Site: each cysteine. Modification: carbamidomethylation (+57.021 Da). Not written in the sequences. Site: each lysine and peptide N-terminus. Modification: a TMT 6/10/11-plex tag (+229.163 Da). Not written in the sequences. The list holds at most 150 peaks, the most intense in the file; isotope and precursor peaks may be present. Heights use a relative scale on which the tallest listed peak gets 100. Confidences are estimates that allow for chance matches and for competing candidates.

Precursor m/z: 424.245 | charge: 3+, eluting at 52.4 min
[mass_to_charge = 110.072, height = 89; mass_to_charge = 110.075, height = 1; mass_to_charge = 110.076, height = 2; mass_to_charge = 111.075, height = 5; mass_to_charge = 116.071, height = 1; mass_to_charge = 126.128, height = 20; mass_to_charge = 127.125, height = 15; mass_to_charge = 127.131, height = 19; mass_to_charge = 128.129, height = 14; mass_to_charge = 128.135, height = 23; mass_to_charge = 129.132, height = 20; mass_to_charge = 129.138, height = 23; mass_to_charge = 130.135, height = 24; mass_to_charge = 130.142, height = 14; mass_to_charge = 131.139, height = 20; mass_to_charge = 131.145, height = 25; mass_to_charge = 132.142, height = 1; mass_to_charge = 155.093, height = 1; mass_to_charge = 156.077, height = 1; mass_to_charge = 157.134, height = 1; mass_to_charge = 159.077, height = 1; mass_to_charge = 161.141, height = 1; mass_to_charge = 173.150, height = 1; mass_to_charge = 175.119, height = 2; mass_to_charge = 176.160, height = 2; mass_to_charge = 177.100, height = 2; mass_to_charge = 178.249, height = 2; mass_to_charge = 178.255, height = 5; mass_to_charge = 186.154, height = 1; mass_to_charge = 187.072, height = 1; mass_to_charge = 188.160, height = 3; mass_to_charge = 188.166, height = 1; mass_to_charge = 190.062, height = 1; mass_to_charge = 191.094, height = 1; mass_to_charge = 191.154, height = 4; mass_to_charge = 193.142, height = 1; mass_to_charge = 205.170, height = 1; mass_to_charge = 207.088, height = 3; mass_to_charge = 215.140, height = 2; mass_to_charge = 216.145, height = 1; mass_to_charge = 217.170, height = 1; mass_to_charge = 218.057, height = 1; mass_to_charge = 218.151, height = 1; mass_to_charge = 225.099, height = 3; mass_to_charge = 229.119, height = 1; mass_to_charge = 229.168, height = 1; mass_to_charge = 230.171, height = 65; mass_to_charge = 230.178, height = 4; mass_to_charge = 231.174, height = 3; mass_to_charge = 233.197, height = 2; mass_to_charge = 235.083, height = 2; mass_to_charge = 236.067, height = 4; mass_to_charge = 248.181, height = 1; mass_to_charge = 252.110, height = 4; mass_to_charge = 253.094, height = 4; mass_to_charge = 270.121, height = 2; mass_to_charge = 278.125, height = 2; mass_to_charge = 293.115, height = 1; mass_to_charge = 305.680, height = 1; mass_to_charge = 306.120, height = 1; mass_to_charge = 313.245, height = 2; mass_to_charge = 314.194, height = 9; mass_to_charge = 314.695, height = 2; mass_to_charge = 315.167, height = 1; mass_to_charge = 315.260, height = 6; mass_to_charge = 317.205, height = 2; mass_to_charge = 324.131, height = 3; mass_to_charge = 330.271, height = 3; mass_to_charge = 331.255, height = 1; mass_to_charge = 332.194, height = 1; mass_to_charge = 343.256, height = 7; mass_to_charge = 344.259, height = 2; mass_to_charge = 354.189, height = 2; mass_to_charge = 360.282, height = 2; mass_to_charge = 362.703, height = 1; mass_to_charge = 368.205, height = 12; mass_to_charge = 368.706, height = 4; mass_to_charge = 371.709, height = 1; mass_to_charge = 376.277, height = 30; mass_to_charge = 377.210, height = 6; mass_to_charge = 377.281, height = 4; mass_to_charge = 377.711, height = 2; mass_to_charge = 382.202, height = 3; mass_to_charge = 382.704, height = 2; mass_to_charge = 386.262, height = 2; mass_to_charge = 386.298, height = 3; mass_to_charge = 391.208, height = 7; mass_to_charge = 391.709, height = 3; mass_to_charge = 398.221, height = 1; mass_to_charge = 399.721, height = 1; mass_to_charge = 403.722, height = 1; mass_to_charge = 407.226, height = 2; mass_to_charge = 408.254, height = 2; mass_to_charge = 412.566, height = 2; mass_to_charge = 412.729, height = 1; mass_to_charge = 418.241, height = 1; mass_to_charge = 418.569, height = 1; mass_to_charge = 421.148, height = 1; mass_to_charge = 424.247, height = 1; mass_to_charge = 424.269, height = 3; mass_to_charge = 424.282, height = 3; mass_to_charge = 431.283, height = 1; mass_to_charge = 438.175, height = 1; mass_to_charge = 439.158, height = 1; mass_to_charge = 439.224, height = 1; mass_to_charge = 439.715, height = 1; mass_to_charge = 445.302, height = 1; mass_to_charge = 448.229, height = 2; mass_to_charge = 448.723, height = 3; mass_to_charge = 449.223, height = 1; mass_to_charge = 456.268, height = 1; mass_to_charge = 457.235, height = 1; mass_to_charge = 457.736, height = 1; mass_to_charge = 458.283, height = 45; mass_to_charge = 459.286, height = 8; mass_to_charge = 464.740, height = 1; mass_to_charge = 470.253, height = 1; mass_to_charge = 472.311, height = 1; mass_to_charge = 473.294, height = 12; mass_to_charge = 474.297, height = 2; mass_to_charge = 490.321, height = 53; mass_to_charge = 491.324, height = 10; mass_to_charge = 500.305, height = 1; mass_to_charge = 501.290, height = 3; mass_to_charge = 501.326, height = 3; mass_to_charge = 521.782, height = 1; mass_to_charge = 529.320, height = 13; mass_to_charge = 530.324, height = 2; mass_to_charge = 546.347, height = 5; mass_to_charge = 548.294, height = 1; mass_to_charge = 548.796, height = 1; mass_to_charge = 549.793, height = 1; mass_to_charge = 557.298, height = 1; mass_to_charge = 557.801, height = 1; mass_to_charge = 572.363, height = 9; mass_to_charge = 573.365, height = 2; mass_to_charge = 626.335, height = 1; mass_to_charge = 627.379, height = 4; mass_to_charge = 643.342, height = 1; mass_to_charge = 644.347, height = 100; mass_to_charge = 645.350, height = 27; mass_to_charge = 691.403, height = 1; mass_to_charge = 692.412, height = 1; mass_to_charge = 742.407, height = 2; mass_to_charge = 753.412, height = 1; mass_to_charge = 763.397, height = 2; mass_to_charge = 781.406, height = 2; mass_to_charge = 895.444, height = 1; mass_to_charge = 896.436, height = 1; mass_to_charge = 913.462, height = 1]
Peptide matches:
1) LDADHNK [confident]
Mods: only the fixed ones | Molecular formula: C49[13C]8H93N13[15N]2O17 | Share of listed intensity explained: 83% | Bond coverage: 6 of 6 | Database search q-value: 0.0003 | Taxon: Desulfitobacterium hafniense | Order taken from the database: none
Fragment annotation:
110.07  immonium H
111.08  immonium H 13C
126.13  reporter
127.13  reporter
127.13  reporter
128.13  reporter
128.14  reporter
129.13  reporter
129.14  reporter
130.14  reporter
130.14  reporter
131.14  reporter
131.15  reporter
132.14  reporter 13C
159.08  int DA-CO
187.07  int DA
225.10  int DH-CO
230.17  tag ion
231.17  tag ion 13C
252.11  int HN
253.09  int DH
305.68  y3-NH3^2
314.19  y3^2
314.70  y3^2 13C
315.26  a1
324.13  int ADH
343.26  b1
344.26  b1 13C
362.70  y4-H2O^2
371.71  y4^2
376.28  y1
377.28  y1 13C
382.20  b5-H2O^2
382.70  b5-H2O^2 13C
391.21  b5^2
391.71  b5^2 13C
398.22  y5-H2O^2
407.23  y5^2
418.24  parent-H2O^3
418.57  parent-NH3^3
424.25  parent^3
438.18  int ADHN
439.16  int DADH
439.22  b6-H2O^2
439.72  b6-NH3^2
448.23  b6^2
458.28  b2
459.29  b2 13C
464.74  y6^2
472.31  y2-H2O
473.29  y2-NH3
474.30  y2-NH3 13C
490.32  y2
491.32  y2 13C
501.33  a3
529.32  b3
530.32  b3 13C
626.34  b4-H2O
627.38  y3
644.35  b4
645.35  b4 13C
742.41  y4
753.41  a5
763.40  b5-H2O
781.41  b5
895.44  b6

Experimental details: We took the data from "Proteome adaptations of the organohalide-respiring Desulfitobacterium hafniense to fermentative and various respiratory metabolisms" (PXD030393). organism=Desulfitobacterium hafniense DCB-2. Experimental condition: strain: DCB-2; material: cells; extract: OFF-Gel peptide fraction; fraction: 03. The digesting enzyme was trypsin. Which instrument and fragmentation? Orbitrap Fusion Lumos and HCD.